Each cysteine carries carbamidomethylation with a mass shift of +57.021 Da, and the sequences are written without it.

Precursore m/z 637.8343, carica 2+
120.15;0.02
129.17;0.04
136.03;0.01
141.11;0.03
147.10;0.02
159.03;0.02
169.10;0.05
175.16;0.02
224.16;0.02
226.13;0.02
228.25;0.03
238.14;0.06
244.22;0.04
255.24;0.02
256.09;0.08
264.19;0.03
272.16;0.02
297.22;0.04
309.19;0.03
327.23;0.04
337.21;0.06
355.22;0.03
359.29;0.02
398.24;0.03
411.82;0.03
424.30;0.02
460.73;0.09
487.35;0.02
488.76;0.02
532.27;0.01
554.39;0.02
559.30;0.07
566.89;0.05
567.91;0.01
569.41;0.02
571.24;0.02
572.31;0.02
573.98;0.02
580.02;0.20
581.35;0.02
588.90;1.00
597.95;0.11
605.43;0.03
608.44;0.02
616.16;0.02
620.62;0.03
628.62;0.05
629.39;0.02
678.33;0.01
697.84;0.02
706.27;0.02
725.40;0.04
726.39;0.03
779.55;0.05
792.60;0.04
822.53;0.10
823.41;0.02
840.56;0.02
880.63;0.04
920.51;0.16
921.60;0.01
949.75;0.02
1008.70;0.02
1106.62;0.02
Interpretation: RAS[Phospho]TPLPLSPR
Estimated probability: 75%
Competing matches: RAST[Phospho]PLPLSPR - 20%
The doubt is over which residue is modified.
Species: Homo sapiens; Measured neutral mass: 1273.654 Da
Fragment assignments for the first candidate: [(129.17, "a1"), (175.16, "y1"), (228.25, "b2"), (255.24, "y2-NH3"), (272.16, "y2"), (297.22, "b3-H3PO4"), (359.29, "y3"), (398.24, "b4-H3PO4"), (569.41, "y5"), (588.90, "prec-H3PO4 2+"), (608.44, "b6-H3PO4"), (779.55, "y7"), (880.63, "y8")]

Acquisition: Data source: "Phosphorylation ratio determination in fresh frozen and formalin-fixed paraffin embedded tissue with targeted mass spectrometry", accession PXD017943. Species: Homo sapiens. Sample conditions: material: formalin-fixed paraffin-embedded brain tissue; clinical group: glioblastoma multiforme. Instrument of acquisition: Orbitrap Fusion Lumos. The fragment scans are low resolution (about ±0.5 m/z).